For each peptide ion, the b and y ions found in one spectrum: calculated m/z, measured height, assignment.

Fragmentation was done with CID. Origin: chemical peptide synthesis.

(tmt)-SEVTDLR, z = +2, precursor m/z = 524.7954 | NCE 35
175.119 10 y1
288.203 84 y2
317.202 2 b1
504.278 4 y4
545.313 5 b3
732.389 3 y6
761.388 100 b5
874.472 11 b6

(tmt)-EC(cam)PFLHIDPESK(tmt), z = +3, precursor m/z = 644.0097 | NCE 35
345.205 5 y4 2+
359.213 2 b1
376.276 20 y1
402.719 1 y5 2+
459.261 2 y6 2+
463.308 6 y2
507.257 41 b6 2+
519.243 4 b2
527.790 7 y7 2+
563.799 16 b7 2+
584.332 5 y8 2+
592.350 5 y3
616.296 7 b3
621.313 100 b8 2+
657.866 2 y9 2+
669.839 3 b9 2+
689.403 60 y4
706.393 1 y10 2+
734.361 2 b10 2+
763.365 5 b4
777.877 3 b11 2+
786.408 5 y11 2+
804.430 25 y5
876.449 22 b5
917.514 8 y6
1013.508 3 b6
1054.573 2 y7
1241.619 2 b8

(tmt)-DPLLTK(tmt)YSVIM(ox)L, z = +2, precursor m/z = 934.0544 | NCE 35
345.197 31 b1
392.221 2 y3
442.250 1 b2
549.825 2 y7 2+
555.334 8 b3
563.865 6 b6 2+
645.397 17 b7 2+
668.418 11 b4
688.913 43 b8 2+
713.433 3 y10 2+
738.447 95 b9 2+
741.385 2 y6
761.959 4 y11 2+
769.466 5 b5
794.989 100 b10 2+
868.507 30 b11 2+
1098.643 5 y7
1126.724 5 b6
1199.691 9 y8
1289.787 5 b7
1312.775 4 y9
1376.819 3 b8
1425.859 2 y10
1475.887 6 b9
1522.912 26 y11
1588.971 3 b10

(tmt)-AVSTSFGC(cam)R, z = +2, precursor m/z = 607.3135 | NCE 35
175.119 10 y1
270.123 2 y4 2+
301.207 79 b1
313.639 3 y5 2+
335.150 5 y2
392.171 9 y3
400.276 63 b2
487.308 23 b3
539.240 18 y4
588.355 37 b4
626.271 23 y5
675.387 55 b5
727.319 30 y6
814.351 100 y7
822.456 35 b6
879.477 52 b7
913.420 77 y8
1039.508 34 b8

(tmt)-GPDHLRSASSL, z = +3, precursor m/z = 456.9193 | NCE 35
132.102 3 y1
219.134 7 y2
306.166 2 y3
318.669 13 b4 2+
375.211 6 b5 2+
384.244 9 b2
435.743 11 y8 2+
496.777 1 b7 2+
499.271 16 b3
532.296 9 b8 2+
575.812 40 b9 2+
619.328 100 b10 2+
620.336 24 y6
636.330 3 b4
733.420 7 y7

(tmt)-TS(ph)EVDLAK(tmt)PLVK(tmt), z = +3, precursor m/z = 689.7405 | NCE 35
331.218 4 b1
343.244 3 y4 2+
376.276 24 y1
475.344 15 y2
498.216 4 b2
521.873 17 y5 2+
557.392 10 y6 2+
588.428 4 y3
613.934 100 y7 2+
627.259 11 b3
671.447 31 y8 2+
685.481 3 y4
691.870 2 b8 2+
720.981 14 y9 2+
726.327 7 b4
740.397 2 b9 2+
785.503 38 y10 2+
796.939 3 b10 2+
841.354 15 b5
846.473 7 b11 2+
869.002 2 y11 2+
954.438 5 b6
1025.475 4 b7
1042.739 2 y5